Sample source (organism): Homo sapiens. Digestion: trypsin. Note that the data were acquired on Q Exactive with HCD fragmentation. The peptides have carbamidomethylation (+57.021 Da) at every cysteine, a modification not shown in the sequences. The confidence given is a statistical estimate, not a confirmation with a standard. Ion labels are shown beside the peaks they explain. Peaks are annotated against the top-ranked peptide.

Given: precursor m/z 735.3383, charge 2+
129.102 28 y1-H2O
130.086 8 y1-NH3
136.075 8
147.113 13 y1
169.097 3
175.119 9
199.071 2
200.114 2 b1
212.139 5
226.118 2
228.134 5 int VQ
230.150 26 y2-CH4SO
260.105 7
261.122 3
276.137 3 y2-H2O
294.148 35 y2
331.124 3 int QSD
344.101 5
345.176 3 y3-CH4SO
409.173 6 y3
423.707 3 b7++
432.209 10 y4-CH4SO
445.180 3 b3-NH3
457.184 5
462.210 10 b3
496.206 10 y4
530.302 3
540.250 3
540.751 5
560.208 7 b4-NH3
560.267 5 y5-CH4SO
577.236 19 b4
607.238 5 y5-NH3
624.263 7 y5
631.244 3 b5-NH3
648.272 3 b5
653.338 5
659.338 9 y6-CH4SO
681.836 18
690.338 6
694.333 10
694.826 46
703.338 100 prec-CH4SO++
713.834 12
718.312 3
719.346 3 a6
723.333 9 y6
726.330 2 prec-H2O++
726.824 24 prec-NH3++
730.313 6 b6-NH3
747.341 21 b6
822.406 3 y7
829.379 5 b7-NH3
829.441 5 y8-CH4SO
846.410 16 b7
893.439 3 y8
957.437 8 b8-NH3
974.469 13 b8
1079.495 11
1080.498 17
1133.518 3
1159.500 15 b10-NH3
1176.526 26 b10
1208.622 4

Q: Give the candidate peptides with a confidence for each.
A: (+43.01)-RFDDAVVQSDM(+15.99)K [0.85]

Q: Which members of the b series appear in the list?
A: b1, b3, b4, b5, b6, b7, b8 and b10.

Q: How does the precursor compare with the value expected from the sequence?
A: Against the calculated m/z of 735.3381, the error is +0.3 ppm.

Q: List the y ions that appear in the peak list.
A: y1, y2, y3, y4, y5, y6, y7 and y8.

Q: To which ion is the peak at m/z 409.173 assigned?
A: Identity of m/z 409.173: y3 - the last 3 residues (DMK), charge 1+.